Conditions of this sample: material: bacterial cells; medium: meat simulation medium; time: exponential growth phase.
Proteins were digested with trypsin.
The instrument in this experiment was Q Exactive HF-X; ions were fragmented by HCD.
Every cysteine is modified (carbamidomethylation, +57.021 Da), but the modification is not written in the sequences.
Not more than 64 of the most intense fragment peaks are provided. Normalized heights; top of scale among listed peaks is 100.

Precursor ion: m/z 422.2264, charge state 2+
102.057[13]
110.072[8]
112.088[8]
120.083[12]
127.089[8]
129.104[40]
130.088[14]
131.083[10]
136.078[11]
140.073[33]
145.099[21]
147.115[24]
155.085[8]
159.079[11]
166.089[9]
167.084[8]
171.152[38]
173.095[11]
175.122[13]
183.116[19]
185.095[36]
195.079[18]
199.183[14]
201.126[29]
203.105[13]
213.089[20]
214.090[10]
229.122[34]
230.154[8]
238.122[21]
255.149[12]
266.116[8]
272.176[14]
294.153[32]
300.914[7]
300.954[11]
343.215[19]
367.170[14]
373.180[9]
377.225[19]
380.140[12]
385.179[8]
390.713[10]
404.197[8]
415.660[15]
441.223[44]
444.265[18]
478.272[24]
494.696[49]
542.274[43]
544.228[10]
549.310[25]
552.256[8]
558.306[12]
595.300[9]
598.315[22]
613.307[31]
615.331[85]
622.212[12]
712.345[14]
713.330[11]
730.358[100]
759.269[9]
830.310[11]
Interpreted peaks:
mz,ion
175.122,y1
272.176,y2
343.215,y3
444.265,y4
558.306,y5
615.331,y6
730.358,y7
229.122,b2
255.149,y2-NH3
712.345,y7-H2O
713.330,y7-NH3
201.126,a2
112.088,imm R-NH3
Proposed sequence: IDGNTAPR (0.99)
Formula: C34H58N12O13
Error: +16.1 ppm
Matched intensity: 29%
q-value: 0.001
Species: Brochothrix thermosphacta
Residues whose order the peaks leave open: none